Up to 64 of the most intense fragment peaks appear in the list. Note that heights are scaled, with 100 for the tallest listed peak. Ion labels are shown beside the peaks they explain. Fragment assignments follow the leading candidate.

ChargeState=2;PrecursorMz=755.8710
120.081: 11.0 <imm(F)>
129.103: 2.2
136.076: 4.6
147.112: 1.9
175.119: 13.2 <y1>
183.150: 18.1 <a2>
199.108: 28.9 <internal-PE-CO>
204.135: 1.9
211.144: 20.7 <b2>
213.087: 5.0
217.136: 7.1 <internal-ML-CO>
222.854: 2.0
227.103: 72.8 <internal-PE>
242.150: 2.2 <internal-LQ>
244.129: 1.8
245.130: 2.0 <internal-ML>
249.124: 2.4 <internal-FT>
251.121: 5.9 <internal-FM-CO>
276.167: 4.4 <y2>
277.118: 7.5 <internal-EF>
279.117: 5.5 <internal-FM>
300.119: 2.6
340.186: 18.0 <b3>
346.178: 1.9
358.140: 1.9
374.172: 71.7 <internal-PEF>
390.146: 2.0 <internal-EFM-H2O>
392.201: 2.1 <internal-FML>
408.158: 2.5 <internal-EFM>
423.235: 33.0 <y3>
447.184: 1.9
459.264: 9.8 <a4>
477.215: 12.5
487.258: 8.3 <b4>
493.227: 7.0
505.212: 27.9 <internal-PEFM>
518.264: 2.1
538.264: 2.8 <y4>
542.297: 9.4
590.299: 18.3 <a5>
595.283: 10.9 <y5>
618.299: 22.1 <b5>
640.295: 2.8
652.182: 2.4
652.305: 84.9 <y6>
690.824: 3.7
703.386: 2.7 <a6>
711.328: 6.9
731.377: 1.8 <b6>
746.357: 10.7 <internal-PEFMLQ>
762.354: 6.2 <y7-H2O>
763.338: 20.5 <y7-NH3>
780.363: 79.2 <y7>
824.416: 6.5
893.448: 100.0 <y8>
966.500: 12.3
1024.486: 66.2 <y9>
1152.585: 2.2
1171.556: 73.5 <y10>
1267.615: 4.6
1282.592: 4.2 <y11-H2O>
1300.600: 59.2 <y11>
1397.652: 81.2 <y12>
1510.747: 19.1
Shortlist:
1. IPEFMLQGGDFTR - confident, 99%
Modified residues: none
Molecular formula: C68H103N17O20S
Theoretical neutral mass: 1509.7286 Da
Precursor error: -0.8 ppm
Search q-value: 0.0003
Protein's organism: Verticillium dahliae
Cleavage: one end was not made by the enzyme
Order taken from the database: none

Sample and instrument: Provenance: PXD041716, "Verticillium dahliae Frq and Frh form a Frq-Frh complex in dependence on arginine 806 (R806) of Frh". Organism of origin: Verticillium dahliae JR2. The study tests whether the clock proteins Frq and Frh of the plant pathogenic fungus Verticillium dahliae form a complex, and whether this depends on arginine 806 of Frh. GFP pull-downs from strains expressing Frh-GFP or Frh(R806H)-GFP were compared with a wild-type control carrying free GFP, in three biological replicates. Sample details: strain: JR2; material: mycelium; medium: simulated xylem medium; time: 2 days; extract: GFP pull-down eluate. The digest was prepared with trypsin. Mass spectrometer used: Q Exactive HF. Fragment peaks have been charge-reduced to 1+ wherever their charge could be determined.